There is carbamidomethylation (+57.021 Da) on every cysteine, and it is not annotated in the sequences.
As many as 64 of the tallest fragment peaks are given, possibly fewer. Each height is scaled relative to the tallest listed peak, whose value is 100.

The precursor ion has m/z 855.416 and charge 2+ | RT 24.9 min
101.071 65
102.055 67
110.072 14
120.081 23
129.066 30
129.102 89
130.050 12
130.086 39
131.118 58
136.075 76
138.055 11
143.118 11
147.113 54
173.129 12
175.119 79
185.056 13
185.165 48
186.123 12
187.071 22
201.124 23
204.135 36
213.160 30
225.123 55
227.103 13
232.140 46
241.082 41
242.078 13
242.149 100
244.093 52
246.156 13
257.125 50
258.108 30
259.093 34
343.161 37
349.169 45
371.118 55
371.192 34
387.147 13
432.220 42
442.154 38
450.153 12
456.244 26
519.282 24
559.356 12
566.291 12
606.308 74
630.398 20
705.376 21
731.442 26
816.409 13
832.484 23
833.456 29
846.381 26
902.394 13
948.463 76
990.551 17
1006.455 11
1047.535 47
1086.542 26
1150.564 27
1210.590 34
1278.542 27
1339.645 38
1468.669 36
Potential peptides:
1. IQEEYVDQVSGLSDK: near certain
Bond coverage: 10 of 14; Protein: Glutamate receptor ionotropic, NMDA 2B (GRIN2B, Q13224); Position in protein: 655-669; Organism: Homo sapiens; Precursor neutral mass: 1708.817 Da
Explained peaks: 101.071: imm. Q | 102.055: imm. E | 129.102: y1-H2O+ | 130.086: y1-NH3+ | 136.075: imm. Y | 147.113: y1+ | 225.123: b2-NH3+ | 242.149: b2+ | 343.161: int(VDQ) | 349.169: y3+ | 371.192: b3+ | 387.147: int(QEE) | 519.282: y5+ | 606.308: y6+ | 705.376: y7+ | 816.409: y8-NH3+ | 948.463: y9+ | 1047.535: y10+ | 1210.590: y11+ | 1339.645: y12+ | 1468.669: y13+

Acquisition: The sample under study is from Homo sapiens. Sample conditions: run type: fraction series; material: post-mortem brain tissue; clinical group: dementia; fraction: ERLIC fraction 13. Method used for fragmentation: HCD.